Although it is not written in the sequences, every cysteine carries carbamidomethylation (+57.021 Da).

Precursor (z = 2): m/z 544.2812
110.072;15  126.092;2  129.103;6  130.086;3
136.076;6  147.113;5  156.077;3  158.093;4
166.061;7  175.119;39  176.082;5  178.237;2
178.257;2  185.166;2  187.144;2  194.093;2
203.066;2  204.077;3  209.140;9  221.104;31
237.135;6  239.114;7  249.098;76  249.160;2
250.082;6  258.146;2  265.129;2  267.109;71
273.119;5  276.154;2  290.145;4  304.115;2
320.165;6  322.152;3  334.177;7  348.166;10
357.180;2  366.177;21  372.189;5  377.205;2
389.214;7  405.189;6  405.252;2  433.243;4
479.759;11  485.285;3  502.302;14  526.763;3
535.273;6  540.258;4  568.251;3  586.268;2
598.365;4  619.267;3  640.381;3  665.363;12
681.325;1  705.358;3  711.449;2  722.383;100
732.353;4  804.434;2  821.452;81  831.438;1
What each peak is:
y6	722.383
y7	821.452
b2-H2O	249.098
b2	267.109
y1	175.119
b3	366.177
imm(H)	110.072
y4	502.302
y5	665.363
y8++	479.759
b3-H2O	348.166
internal-HV-CO	209.140
a2	239.114
y3	389.214
internal-GYI	334.177
b4-H2O	405.189
imm(Y)	136.076
prec-H2O++	535.273
internal-HV	237.135
y2-NH3	273.119
y3-NH3	372.189
y2	290.145
y1-NH3	158.093
internal-VGYI	433.243
b5-H2O	568.251
y6-NH3	705.358
b5	586.268
ID: EHVGYIVDR
ID confidence: confident
Other candidates: none found
Elemental formula: C48H74N14O15 | Error: +1.9 ppm | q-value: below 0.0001

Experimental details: Organism: Moorella thermoacetica ATCC 39073. The sample: strain: ATCC 39073. The proteins were cleaved with trypsin. Peptides were fragmented with HCD and the spectra were recorded on Orbitrap Fusion Lumos.